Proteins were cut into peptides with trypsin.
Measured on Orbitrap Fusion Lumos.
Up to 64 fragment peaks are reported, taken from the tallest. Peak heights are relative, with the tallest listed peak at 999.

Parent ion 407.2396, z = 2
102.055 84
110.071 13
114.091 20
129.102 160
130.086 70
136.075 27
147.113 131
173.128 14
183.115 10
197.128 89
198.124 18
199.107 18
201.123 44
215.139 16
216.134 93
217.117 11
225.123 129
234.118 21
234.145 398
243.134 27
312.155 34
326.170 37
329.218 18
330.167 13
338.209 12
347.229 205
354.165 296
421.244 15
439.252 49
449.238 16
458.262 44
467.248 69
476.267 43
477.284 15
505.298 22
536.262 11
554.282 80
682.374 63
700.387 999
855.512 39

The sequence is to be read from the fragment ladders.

Charge 2+ and m/z 407.2396 put the neutral mass of the precursor at 812.465 Da.

y series | from C-terminus | start H2O + H+ (19.018):
y1 147.113: +128.095 = K
y3 347.229: +200.116 = a gap that could be L/I + S, or T + V
y4 476.267: +129.038 = E
From the last y ion up to MH+: 337.20 = a gap, left open

Beginning at a proton (1.007), read the b ions from the N-terminus:
b(n) 225.123: +224.116 = a gap, left open
b(n) 338.209: +113.086 = L/I
b(n) 467.248: +129.039 = E
b(n) 554.282: +87.034 = S
Beyond the last b ion, up to the whole peptide (MH+, less water): 241.18 = a gap that could be K + L/I

From b 554.282, y 147.113 and the neutral mass: 113.08 = L/I

Putting the steps together: <gap 224.116>LESLK. This is not a full sequence. Each L may be isoleucine.

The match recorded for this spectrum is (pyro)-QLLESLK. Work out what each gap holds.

Gap 224.116 -> (pyro)-QL (224.116)
Peptide mass: 812.464 Da (calculated).

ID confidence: confident, 99%
Peak annotations: 102.06 = immonium E; 129.10 = y1-H2O; 130.09 = y1-NH3; 147.11 = y1; 197.13 = a2; 225.12 = b2; 312.16 = internal LES-H2O; 329.22 = y3-H2O; 330.17 = internal LES; 338.21 = b3; 347.23 = y3; 439.25 = a4; 449.24 = b4-H2O; 458.26 = y4-H2O; 467.25 = b4; 476.27 = y4; 554.28 = b5